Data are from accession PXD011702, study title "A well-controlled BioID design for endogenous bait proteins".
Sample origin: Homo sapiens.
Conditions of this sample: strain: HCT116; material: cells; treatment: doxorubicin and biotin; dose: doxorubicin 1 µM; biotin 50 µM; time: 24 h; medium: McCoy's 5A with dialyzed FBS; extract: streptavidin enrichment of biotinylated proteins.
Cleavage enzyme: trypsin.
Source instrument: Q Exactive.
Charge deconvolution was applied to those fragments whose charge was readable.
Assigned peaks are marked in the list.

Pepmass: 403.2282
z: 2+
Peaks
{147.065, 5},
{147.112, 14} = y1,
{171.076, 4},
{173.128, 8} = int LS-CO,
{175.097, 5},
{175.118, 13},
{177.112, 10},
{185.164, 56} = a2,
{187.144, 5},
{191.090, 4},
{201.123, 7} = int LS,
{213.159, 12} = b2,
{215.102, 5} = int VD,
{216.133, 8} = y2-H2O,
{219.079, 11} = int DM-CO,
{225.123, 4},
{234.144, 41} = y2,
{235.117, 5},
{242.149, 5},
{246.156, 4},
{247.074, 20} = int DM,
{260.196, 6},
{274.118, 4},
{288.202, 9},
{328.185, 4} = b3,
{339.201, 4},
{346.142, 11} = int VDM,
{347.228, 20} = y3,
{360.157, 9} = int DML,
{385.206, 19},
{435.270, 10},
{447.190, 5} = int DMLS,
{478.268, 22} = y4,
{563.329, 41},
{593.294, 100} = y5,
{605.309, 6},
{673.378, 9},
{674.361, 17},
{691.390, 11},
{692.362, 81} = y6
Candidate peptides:
- IVDMLSK (prob. 99%)
Calculated mass: 804.4415 Da
Precursor error: +0.4 ppm
Matched intensity: 68%
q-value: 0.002
Taxon: Homo sapiens
Precursor neutral mass: 804.442 Da
Peptide ends: one end was not made by the enzyme
Order not fixed by the main ion series: none